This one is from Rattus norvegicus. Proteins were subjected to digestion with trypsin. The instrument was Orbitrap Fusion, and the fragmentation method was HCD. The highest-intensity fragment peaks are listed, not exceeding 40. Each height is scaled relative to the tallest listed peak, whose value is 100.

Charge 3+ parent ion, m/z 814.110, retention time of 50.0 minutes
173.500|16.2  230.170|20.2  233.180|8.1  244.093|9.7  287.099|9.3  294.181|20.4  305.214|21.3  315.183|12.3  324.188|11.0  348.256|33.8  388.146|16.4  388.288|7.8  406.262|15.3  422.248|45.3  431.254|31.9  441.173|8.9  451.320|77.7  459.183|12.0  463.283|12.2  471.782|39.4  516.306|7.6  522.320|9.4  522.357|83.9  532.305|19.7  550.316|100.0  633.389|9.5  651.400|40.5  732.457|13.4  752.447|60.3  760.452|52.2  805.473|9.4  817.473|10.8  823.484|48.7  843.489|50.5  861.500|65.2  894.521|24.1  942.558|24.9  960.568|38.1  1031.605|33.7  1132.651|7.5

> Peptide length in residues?
19 amino acid residues.

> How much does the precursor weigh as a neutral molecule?
The neutral mass is 2439.308 Da, from (m/z − 1.00728) × 3.

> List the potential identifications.
[TMTpro]-TGSPLTVATGNDQAATEAK[TMTpro] (confidence 0.99)

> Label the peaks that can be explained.
550.316 b3 | 522.357 y2 | 451.320 y1 | 861.500 b6 | 752.447 y4 | 760.452 b5 | 843.489 b6-H2O | 823.484 y5 | 651.400 y3 | 960.568 b7 | 1031.605 b8 | 942.558 b7-H2O | 894.521 y6 | 305.214 whole tag | 532.305 b3-H2O | 388.146 int(TGND) | 406.262 b1 | 732.457 a5 | 463.283 b2 | 244.093 int(DQ) | 633.389 y3-H2O | 522.320 a3 | 805.473 y5-H2O | 287.099 int(GND) | 1132.651 b9

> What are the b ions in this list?
b1, b2, b3, b5, b6, b7, b8 and b9.